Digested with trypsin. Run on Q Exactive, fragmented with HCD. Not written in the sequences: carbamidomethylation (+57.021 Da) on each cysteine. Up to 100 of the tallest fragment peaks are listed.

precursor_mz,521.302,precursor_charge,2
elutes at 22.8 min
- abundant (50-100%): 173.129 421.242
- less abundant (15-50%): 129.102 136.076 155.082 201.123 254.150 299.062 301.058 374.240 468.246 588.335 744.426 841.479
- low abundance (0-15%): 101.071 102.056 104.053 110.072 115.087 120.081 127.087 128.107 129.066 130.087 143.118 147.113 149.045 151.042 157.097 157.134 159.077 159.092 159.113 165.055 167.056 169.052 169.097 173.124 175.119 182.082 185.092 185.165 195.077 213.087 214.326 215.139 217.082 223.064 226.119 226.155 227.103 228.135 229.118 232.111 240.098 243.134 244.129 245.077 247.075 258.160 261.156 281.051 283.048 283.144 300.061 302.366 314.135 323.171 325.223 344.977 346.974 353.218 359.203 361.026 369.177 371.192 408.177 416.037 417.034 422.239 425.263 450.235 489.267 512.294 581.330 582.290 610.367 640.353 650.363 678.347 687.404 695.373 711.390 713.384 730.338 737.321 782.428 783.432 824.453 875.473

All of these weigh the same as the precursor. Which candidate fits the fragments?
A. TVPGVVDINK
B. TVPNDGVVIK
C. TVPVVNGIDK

Choose A, TVPGVVDINK. Matched b and y ions stand at 10 for A, 5 for B and 6 for C.

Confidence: very high
Peak identities: {"int. PG-CO": 127.087, "y1-H2O": 129.102, "y1-NH3": 130.087, "y1": 147.113, "int. PG": 155.082, "int. GV": 157.097, "a2": 173.129, "b2": 201.123, "int. IN": 228.135, "int. DI": 229.118, "y2-NH3": 244.129, "int. VPG": 254.150, "y2": 261.156, "int. VPGV": 353.218, "int. GVVD": 371.192, "y3": 374.240, "y8++": 421.242, "int. PGVVD": 468.246, "y4": 489.267, "prec-H2O++": 512.294, "int. PGVVDI": 581.330, "y5": 588.335, "y6": 687.404, "y7": 744.426, "y8-NH3": 824.453, "y8": 841.479}
Likely co-fragmented peptide: EQMDEFAAQSHLR/3 at m/z 521.24, with y1 175.119, y3 425.263, y5 640.353, y6 711.390, y7 782.428